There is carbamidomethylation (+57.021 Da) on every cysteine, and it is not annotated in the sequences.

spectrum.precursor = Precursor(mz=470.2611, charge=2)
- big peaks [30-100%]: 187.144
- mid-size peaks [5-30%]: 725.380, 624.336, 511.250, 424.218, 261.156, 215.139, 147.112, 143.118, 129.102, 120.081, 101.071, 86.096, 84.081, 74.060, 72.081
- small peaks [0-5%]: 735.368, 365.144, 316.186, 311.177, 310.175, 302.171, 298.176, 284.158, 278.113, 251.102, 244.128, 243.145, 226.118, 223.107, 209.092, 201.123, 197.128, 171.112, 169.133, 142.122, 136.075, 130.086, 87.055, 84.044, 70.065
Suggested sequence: TLTISYNK
How sure: confident, 99%
Could also be: none close
PTMs: none
Mass error: +0.4 ppm
Intensity explained: 83%
From protein: ATP synthase gamma chain (atpG, P56082)
Location: 273-280
Organism: Helicobacter pylori
Precursor neutral mass: 938.508 Da
Labelled peaks: 74.060 a1, 84.081 imm. K-NH3, 86.096 imm. L/I, 87.055 imm. N, 129.102 y1-H2O, 130.086 y1-NH3, 136.075 imm. Y, 147.112 y1, 187.144 a2, 197.128 b2-H2O, 201.123 internal-IS, 215.139 b2, 223.107 internal-SY-CO, 243.145 y2-H2O, 244.128 y2-NH3, 251.102 internal-SY, 261.156 y2, 278.113 internal-YN, 284.158 internal-TIS-H2O, 298.176 b3-H2O, 302.171 internal-TIS, 316.186 b3, 365.144 internal-SYN, 424.218 y3, 511.250 y4, 624.336 y5, 725.380 y6

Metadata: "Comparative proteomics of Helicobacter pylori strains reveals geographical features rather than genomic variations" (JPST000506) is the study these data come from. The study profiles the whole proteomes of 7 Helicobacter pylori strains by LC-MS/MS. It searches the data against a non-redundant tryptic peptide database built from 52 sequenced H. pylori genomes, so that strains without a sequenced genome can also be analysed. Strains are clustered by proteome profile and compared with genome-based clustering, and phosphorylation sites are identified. Conditions of this sample: organism: Helicobacter pylori. Digested with trypsin.